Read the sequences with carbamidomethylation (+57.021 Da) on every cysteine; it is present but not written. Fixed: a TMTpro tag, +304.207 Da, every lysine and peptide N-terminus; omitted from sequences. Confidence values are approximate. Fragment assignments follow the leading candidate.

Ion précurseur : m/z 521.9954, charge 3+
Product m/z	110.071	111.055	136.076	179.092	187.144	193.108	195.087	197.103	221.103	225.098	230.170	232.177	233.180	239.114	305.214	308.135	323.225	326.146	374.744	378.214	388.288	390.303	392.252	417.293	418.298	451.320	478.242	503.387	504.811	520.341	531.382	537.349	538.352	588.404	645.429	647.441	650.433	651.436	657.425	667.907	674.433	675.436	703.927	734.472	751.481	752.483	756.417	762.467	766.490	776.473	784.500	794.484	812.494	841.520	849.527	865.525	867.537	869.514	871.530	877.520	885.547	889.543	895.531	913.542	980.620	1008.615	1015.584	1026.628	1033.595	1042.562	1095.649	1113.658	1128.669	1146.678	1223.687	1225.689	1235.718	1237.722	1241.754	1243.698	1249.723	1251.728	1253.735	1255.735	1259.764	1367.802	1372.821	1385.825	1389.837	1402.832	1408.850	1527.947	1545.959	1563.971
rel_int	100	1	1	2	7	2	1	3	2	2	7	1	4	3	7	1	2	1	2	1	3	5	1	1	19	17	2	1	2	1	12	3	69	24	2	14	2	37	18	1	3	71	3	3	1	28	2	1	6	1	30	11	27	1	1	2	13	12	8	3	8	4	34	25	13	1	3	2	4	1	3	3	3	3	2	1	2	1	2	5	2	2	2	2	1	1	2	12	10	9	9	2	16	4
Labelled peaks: 110.071 = Imm-H, 197.103 = SH-CO internal, 221.103 = HT-H2O internal, 225.098 = SH internal, 239.114 = HT internal, 305.214 = tag ion, 308.135 = SHT-H2O internal, 326.146 = SHT internal, 390.303 = a1, 418.298 = b1, 451.320 = y1, 503.387 = a2, 504.811 = b7-H2O(2+), 520.341 = y2-H2O, 531.382 = b2, 538.352 = y2, 588.404 = b3, 647.441 = a4, 651.436 = y3, 657.425 = b4-H2O, 675.436 = b4, 734.472 = y4-H2O, 752.483 = y4, 784.500 = a5, 794.484 = b5-H2O, 812.494 = b5, 871.530 = y5-H2O, 885.547 = a6, 889.543 = y5, 895.531 = b6-H2O, 913.542 = b6, 1008.615 = b7-H2O, 1015.584 = y7-H2O, 1026.628 = b7, 1033.595 = y7, 1095.649 = b8-H2O, 1113.658 = b8, 1128.669 = y8-H2O, 1146.678 = y8, 1563.971 = parent
Proposed peptide: LIGSHTISK
Estimated confidence: confident
Modified residues: only the fixed ones
Formula: C58[13C]14H124N14[15N]4O19
Species: Rattus norvegicus
Measured neutral mass: 1562.964 Da

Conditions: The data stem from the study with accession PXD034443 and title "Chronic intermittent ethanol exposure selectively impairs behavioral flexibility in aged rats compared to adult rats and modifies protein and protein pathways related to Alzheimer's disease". Species of origin: Rattus norvegicus. Recorded for this sample: material: hippocampus; time: young adult (8 weeks old at start); tmt mix: ethanol gavage and water gavage rats; fraction: 18. Digest: trypsin. Instrument for these spectra: Q Exactive HF.